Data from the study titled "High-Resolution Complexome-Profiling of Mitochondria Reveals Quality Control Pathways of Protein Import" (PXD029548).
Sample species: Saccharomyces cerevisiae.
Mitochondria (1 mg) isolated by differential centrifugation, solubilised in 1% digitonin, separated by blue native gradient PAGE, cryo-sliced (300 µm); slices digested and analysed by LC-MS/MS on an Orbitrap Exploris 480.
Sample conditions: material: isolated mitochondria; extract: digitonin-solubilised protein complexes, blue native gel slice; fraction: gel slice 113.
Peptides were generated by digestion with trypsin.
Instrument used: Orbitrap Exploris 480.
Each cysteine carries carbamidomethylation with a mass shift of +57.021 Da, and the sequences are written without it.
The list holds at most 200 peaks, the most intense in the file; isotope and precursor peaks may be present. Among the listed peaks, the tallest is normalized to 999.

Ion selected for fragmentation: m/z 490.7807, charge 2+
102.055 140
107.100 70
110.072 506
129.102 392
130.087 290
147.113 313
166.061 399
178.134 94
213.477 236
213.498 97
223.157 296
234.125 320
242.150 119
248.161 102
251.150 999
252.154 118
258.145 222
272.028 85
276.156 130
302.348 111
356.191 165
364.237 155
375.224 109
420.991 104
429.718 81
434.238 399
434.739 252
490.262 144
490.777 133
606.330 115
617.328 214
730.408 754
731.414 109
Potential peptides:
* LHLQNVEK (confident, 99%)
PTMs: none
Error: +1.8 ppm
Explained intensity: 76%
Protein match: Mitochondrial inner membrane i-AAA protease supercomplex subunit MGR1 (MGR1, P25573)
Organism: Saccharomyces cerevisiae
Observed mass: 979.547 Da
Explained peaks:
251.150,b2
730.408,y6
110.072,H immonium
434.238,y7^2
129.102,y1-18
147.113,y1
223.157,a2
130.087,y1-17
434.739,y7^2 iso1
258.145,y2-18
617.328,y5
356.191,LQN internal
364.237,b3
102.055,E immonium
490.777,p^2
276.156,y2
242.150,LQ internal
252.154,b2 iso1
606.330,b5
375.224,y3
731.414,y6 iso1